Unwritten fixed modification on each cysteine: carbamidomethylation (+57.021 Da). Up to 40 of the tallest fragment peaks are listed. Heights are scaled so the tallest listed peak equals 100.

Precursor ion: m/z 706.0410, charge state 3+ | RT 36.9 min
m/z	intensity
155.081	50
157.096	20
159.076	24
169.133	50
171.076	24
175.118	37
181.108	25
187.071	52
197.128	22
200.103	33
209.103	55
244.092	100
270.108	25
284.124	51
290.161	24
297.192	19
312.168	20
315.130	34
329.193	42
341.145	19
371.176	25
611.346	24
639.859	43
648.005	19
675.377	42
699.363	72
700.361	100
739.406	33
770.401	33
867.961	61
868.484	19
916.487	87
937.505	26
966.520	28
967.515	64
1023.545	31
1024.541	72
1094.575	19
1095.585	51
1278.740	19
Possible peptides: no reliable match

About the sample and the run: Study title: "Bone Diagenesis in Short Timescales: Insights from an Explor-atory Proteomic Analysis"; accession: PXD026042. Sample from Rattus rattus. Recorded for this sample: material: limb bone; extract: acid-insoluble guanidine hydrochloride extract. Proteins were proteolysed with trypsin. The spectra were recorded on Q Exactive HF.